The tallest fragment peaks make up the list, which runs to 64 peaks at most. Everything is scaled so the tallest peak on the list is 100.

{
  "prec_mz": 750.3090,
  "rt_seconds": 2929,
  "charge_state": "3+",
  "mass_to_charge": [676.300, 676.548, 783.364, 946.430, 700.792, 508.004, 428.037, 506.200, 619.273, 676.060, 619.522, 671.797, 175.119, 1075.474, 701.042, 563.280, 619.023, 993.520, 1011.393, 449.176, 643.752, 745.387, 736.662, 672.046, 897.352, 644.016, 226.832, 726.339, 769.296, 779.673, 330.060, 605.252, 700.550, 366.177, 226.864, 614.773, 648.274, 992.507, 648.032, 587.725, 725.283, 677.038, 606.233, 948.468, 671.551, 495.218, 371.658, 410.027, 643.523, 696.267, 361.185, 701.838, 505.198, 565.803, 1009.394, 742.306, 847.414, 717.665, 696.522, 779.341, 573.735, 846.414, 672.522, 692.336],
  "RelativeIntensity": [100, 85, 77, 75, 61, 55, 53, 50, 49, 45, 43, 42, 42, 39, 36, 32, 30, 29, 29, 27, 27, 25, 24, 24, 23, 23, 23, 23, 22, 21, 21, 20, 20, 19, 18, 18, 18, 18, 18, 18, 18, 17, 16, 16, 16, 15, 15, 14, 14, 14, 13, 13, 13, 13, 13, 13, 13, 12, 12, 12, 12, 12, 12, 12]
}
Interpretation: HTHDDYQNYEYGYSVSDR
Est. probability: 99%
Explained intensity: 28%
Bonds covered: 10 of 17
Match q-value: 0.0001
Source protein: tRNA hydroxylation protein P (trhP, P76403)
Protein positions: 342-359
Precursor neutral mass: 2247.905 Da
Residues the ladder does not order: H1-D5, S14-D17
Interpreted peaks: y(1) at 175.119, y(5) at 563.280, y(6) at 726.339, y(7) at 783.364, y(8) at 946.430, y(9) at 1075.474, b(5) at 606.233, b(6) at 769.296, b(7) at 897.352, b(7)(2+) at 449.176, b(8) at 1011.393, b(8)(2+) at 506.200, b(9)(2+) at 587.725, b(11)-17(2+) at 725.283

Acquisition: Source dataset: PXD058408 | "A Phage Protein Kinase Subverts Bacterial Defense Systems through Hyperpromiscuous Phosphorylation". organism=Escherichia coli. Conditions of this sample: material: cells. Proteolysis: trypsin. The fragments were produced by HCD.